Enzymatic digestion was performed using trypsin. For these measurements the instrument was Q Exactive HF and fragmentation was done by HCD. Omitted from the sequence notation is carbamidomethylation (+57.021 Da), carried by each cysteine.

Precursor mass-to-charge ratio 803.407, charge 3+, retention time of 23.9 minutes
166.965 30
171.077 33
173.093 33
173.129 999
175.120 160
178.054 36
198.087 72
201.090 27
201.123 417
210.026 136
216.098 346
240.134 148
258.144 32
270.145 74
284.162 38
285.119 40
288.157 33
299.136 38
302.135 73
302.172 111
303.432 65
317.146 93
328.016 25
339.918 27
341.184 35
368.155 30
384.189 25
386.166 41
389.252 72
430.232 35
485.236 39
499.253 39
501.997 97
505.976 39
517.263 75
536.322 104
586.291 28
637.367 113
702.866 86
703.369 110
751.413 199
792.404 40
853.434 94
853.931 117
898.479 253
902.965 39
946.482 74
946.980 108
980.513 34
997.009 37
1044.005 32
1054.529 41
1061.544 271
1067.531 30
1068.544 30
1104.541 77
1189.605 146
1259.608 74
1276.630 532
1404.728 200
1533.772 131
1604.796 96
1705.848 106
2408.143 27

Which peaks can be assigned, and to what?
173.093 (internal TA); 173.129 (a2+); 175.120 (y1+); 198.087 (internal TN-H2O); 201.123 (b2+); 216.098 (internal TN); 240.134 (internal EK-H2O); 258.144 (internal EK); 270.145 (internal TSV-H2O); 284.162 (b3-H2O+); 288.157 (internal TSV); 299.136 (internal TNT-H2O); 302.135 (internal TAE); 302.172 (b3+); 317.146 (internal TNT); 389.252 (y3+); 430.232 (internal LTNT); 499.253 (b5-H2O+); 517.263 (b5+); 536.322 (y4+); 586.291 (b6-H2O+); 637.367 (y5+); 702.866 (y11++); 703.369 (b7+); 751.413 (y6+); 853.434 (y14++); 853.931 (y14++ iso1); 898.479 (y7+); 902.965 (y15++); 946.482 (y16++); 946.980 (y16++ iso1); 997.009 (y17++); 1061.544 (y8+); 1104.541 (y19++); 1189.605 (y9+); 1259.608 (y10-NH3+); 1276.630 (y10+); 1404.728 (y11+); 1533.772 (y12+); 1604.796 (y13+); 1705.848 (y14+)

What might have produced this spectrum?
SLTNTSVTAEKSQYFNTFTLR (99%)

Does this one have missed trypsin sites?
1: after K11.

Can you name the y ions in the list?
y1, y3, y4, y5, y6, y7, y8, y9, y10, y11, y12, y13, y14, y15, y16, y17 and y19.

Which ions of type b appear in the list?
b2, b3, b5 and b7.

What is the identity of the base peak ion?
The ion observed at m/z 173.129 is a2+. It represents the first 2 residues (SL), charge 1+, minus CO.